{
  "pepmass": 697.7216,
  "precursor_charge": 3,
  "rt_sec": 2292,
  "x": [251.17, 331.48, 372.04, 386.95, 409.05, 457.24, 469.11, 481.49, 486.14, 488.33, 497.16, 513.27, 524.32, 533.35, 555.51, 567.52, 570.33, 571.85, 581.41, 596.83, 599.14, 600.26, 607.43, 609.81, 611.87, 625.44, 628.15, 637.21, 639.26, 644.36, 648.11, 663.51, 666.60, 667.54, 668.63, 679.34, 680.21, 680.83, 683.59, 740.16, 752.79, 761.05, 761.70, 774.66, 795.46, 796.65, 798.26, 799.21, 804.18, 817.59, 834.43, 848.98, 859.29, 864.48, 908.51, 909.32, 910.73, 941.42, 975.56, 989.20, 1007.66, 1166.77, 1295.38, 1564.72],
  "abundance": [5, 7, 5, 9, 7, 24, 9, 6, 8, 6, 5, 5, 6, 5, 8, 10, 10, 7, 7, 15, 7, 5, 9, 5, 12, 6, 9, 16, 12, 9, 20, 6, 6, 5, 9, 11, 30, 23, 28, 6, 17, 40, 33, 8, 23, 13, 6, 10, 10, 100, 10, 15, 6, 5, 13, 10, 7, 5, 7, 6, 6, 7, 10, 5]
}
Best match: IPLDVVNEQTGEIIIPANR
Probability correct: 90%
Close rivals: n/a
Precursor mass error: +2.8 ppm | Share of listed intensity explained: 39% | Cleavages seen: 7 of 18 | Species: Akkermansia muciniphila | Measured neutral mass: 2090.143 Da | Residues whose order the peaks leave open: I1-V6, N7-T10, P16-R19
Ion assignments: y4 (457.24) | y10-H2O²⁺ (533.35) | b10²⁺ (555.51) | y5 (570.33) | b6 (637.21) | b12-H2O²⁺ (639.26) | b12²⁺ (648.11) | y6 (683.59) | b14-H2O²⁺ or b14-NH3²⁺ (752.79) | b14²⁺ (761.05) | b15²⁺ (817.59) | y8-NH3 (908.51) | b11 (1166.77)

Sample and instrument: Sample from Akkermansia muciniphila ATCC BAA-835. Conditions of this sample: strain: Muc T (ATCC BAA-835); material: cells; genotype: wild type; medium: basal medium with 0.5% purified mucin; time: 15 h. The protease here was trypsin. Fragmentation was carried out by CID, with LTQ Orbitrap as the instrument. MS2 resolution: low (0.5 m/z tolerance).